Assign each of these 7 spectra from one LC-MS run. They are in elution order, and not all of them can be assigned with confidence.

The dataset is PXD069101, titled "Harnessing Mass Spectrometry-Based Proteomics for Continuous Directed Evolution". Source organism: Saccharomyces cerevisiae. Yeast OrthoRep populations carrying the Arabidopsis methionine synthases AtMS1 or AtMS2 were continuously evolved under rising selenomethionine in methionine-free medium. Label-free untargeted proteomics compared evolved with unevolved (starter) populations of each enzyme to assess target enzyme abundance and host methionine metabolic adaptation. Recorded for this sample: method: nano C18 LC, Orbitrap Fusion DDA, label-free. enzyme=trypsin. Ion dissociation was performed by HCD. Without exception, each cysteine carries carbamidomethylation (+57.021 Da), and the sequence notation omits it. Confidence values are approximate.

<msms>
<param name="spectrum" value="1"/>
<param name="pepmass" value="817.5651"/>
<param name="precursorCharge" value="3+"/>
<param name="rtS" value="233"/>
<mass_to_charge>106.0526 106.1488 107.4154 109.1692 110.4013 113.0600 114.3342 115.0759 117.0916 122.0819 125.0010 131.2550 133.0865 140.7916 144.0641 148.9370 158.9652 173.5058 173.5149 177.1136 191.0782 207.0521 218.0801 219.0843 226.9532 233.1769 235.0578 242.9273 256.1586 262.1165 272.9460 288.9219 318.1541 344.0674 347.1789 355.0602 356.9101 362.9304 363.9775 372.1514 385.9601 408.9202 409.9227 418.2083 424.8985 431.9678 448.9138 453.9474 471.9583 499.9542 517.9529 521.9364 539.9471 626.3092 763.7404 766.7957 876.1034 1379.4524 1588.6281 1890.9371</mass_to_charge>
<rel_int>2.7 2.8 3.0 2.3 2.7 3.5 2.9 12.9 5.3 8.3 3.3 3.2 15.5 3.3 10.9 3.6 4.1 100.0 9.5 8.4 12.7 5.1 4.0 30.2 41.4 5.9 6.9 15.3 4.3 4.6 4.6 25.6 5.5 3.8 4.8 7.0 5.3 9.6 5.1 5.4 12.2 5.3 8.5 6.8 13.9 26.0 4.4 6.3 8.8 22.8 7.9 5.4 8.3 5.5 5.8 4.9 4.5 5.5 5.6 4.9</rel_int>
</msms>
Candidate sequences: no confident match

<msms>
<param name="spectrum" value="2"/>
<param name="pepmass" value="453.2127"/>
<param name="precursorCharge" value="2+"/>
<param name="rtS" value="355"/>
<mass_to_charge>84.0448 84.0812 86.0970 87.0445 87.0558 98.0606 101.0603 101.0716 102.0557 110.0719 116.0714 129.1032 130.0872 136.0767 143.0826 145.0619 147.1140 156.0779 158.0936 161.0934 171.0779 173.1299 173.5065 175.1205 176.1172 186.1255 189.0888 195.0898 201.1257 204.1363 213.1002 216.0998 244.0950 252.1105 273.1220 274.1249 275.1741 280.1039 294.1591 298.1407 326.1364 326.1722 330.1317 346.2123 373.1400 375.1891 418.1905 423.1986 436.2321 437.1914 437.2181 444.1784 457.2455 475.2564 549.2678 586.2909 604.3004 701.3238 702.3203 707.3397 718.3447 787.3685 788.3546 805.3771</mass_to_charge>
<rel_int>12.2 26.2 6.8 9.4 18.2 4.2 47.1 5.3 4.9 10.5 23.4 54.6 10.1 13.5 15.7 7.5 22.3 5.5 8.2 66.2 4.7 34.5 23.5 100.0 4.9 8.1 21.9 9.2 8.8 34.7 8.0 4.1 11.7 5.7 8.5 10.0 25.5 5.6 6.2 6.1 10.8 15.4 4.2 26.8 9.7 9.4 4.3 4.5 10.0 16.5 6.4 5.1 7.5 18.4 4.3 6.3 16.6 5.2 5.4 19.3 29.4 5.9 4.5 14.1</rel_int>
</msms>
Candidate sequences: no confident match

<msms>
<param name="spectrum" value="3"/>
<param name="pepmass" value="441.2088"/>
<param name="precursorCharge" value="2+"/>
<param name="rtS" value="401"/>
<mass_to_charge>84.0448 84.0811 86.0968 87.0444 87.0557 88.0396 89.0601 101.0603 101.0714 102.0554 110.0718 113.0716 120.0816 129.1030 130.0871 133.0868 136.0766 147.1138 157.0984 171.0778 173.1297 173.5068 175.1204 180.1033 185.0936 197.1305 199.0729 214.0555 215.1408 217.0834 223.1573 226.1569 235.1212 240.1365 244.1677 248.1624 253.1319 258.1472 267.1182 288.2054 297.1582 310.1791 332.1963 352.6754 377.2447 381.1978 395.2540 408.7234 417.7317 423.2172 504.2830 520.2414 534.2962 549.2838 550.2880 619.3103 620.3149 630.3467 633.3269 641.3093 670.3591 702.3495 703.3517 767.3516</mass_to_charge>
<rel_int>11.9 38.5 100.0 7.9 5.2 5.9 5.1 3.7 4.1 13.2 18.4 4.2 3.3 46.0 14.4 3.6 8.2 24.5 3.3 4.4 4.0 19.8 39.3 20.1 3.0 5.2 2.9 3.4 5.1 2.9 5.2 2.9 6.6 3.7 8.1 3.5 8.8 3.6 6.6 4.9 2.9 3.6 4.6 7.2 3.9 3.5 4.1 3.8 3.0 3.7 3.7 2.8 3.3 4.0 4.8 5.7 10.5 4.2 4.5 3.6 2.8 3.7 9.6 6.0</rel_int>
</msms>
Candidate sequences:
1) TM[Oxidation]IDSGNK (90%)
Error: +7.9 ppm
Explained intensity: 41%
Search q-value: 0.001
Residues whose order the peaks leave open: T1-M2, D4-N7
Ion assignments: 147.11 y1, 520.24 y5, 633.33 y6, 129.10 y1-H2O, 130.09 y1-NH3, 185.09 b2-CH4SO, 84.08 imm(K-NH3), 86.10 imm(L/I), 87.06 imm(N), 88.04 imm(D)

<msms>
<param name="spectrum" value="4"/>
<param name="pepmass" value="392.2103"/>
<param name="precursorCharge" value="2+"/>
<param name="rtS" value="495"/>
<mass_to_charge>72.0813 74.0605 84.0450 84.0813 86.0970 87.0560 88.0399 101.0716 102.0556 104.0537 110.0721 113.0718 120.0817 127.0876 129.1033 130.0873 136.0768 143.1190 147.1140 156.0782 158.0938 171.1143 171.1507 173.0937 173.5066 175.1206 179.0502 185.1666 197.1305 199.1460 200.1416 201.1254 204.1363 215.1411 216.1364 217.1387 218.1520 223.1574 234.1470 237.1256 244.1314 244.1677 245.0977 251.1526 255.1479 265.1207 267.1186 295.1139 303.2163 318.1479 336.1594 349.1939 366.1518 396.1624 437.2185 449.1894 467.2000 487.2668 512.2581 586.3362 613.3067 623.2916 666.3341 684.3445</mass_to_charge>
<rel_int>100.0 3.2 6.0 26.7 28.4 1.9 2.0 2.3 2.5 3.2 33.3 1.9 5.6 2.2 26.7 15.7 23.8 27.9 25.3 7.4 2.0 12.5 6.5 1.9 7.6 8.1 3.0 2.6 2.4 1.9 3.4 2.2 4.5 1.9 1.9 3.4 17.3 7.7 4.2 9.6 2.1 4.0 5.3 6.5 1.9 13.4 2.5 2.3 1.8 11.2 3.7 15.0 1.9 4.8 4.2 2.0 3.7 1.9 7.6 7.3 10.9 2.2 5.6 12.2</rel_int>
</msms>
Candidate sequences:
1) VATYMAK (99%)
Error: +8.1 ppm
Explained intensity: 68%
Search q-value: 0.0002
Residues whose order the peaks leave open: none
Ion assignments: 147.11 y1, 218.15 y2, 349.19 y3, 512.26 y4, 613.31 y5, 684.34 y6, 171.11 b2, 129.10 y1-H2O, 130.09 y1-NH3, 200.14 y2-H2O, 201.13 y2-NH3, 666.33 y6-H2O, 143.12 a2, 244.17 a3, 173.09 internal AT, 237.13 internal TY-CO, 265.12 internal TY, 267.12 internal YM-CO, 295.11 internal YM, 318.15 internal ATY-H2O, 336.16 internal ATY, 366.15 internal YMA, 396.16 internal TYM, 467.20 internal ATYM, 72.08 imm(V), 74.06 imm(T), 84.08 imm(K-NH3), 104.05 imm(M), 136.08 imm(Y)

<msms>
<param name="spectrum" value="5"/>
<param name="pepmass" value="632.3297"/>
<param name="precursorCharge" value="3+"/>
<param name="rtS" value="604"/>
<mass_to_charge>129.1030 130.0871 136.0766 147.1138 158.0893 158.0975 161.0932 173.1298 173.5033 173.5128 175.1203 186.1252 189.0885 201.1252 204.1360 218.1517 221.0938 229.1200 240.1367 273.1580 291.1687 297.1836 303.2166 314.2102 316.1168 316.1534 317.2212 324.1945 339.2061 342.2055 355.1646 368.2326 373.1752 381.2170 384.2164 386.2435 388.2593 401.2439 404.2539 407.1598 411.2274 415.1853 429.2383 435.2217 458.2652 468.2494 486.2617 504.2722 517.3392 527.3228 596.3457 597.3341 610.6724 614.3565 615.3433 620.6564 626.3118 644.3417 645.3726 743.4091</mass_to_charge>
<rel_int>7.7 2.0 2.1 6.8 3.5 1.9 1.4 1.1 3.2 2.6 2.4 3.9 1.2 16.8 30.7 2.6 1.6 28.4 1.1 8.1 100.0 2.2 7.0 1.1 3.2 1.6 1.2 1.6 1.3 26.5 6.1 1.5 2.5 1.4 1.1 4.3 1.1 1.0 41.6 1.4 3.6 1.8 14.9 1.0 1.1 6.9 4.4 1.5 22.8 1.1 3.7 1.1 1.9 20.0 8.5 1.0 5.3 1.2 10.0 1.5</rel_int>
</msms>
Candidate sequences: no peptide assigned

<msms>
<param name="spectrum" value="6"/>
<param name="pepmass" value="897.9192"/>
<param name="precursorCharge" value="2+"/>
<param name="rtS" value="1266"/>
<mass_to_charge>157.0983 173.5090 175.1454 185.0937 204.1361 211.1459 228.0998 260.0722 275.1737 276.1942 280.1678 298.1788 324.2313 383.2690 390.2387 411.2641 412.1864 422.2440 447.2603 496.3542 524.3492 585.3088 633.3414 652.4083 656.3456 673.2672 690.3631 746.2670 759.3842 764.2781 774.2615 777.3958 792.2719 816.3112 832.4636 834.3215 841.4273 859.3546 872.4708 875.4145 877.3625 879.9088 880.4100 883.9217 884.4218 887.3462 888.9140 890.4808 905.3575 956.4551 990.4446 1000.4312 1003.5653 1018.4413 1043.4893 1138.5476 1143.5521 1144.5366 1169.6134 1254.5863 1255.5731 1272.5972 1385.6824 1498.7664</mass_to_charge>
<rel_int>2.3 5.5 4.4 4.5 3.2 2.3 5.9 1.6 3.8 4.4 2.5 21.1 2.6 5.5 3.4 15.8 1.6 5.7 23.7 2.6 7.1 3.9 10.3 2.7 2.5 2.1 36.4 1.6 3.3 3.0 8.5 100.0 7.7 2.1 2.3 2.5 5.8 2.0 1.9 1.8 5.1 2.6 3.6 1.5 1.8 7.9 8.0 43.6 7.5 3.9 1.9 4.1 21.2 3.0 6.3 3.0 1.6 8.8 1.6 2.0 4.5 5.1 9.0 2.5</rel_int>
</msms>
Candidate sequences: no confident match

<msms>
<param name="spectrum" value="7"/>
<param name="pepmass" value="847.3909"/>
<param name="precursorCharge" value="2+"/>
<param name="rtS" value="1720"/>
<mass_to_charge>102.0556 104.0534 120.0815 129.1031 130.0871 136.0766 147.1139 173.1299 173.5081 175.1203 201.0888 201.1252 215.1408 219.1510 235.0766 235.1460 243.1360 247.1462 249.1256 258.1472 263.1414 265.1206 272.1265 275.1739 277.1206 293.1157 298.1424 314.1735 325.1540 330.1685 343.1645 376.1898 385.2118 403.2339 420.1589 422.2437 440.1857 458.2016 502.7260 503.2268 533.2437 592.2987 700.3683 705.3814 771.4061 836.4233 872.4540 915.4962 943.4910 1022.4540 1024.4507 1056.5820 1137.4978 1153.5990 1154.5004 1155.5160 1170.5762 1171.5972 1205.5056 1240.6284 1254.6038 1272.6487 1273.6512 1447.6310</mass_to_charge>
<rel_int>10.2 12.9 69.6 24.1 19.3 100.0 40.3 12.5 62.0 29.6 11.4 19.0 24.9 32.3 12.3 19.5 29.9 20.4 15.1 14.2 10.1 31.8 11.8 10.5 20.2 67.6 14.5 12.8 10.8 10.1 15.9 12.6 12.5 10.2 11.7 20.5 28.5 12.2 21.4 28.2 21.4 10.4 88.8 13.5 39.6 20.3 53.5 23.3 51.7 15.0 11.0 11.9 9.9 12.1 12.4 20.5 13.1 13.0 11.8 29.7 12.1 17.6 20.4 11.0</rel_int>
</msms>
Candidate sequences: not identified